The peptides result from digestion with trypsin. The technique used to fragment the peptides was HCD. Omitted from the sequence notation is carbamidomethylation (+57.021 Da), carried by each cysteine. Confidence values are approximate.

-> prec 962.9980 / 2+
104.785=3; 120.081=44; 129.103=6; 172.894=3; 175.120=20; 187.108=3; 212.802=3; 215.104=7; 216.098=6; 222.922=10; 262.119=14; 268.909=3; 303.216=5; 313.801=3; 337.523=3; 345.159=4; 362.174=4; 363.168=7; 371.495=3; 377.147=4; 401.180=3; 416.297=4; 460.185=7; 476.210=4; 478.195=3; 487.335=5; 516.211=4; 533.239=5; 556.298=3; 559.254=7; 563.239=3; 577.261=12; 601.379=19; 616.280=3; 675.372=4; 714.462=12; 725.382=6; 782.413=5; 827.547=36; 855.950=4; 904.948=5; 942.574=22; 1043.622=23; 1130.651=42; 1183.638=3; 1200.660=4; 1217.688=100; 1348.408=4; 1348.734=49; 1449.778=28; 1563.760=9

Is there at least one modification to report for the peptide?
No, none.

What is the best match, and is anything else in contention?
VDFNTMSSTDLLNALKR 99%

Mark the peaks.
y1 175.120, y2 303.216, y3 416.297, y4 487.335, y5 601.379, y6 714.462, y7 827.547, y8 942.574, y9 1043.622, y10 1130.651, y11 1217.688, y12 1348.734, y13 1449.778, y13 2+ 725.382, y14 2+ 782.413, y15 2+ 855.950, b2 215.104, b3 362.174, b4 476.210, b5 577.261, y11-NH3 1200.660, y16-NH3 2+ 904.948, b5-H2O 559.254, a2 187.108, int NT 216.098, int FN 262.119, int FNT-H2O 345.159, int FNT 363.168, int DFN 377.147, int DFNT 478.195, imm(F) 120.081

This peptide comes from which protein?
UDP-glucuronosyltransferase 2B7 (UGT2B7, P16662), residues 415 to 431.